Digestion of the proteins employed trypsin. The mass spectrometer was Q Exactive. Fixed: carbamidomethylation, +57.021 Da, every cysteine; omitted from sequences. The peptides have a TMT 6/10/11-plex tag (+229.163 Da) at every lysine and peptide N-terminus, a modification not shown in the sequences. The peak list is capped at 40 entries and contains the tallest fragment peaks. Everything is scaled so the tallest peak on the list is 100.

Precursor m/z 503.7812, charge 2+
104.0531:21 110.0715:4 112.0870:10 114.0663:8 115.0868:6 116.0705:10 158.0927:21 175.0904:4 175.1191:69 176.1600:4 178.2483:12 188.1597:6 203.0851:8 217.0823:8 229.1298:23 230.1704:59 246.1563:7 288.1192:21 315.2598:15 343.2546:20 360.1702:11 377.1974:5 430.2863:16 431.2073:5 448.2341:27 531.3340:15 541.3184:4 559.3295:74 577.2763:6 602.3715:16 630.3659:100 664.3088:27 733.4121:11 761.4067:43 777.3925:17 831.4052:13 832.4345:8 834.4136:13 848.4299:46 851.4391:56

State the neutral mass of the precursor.
The expression (m/z − 1.00728) × 2 evaluates to 1005.548 Da.

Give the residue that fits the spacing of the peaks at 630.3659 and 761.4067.
The spacing comes out at 131.0408. That corresponds to methionine (M), residue mass 131.0405.

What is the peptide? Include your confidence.
1. LSEAMAR (0.99)

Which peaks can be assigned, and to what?
104.0531: imm M | 112.0870: imm R-NH3 | 158.0927: y1-NH3 | 175.0904: internal AM-CO | 175.1191: y1 | 203.0851: internal AM | 217.0823: internal SE | 229.1298: y2-NH3 | 230.1704: intact tag | 246.1563: y2 | 288.1192: internal SEA | 315.2598: a1 | 343.2546: b1 | 360.1702: y3-NH3 | 377.1974: y3 | 430.2863: b2 | 431.2073: y4-NH3 | 448.2341: y4 | 531.3340: a3 | 541.3184: b3-H2O | 559.3295: b3 | 577.2763: y5 | 602.3715: a4 | 630.3659: b4 | 664.3088: y6 | 733.4121: a5 | 761.4067: b5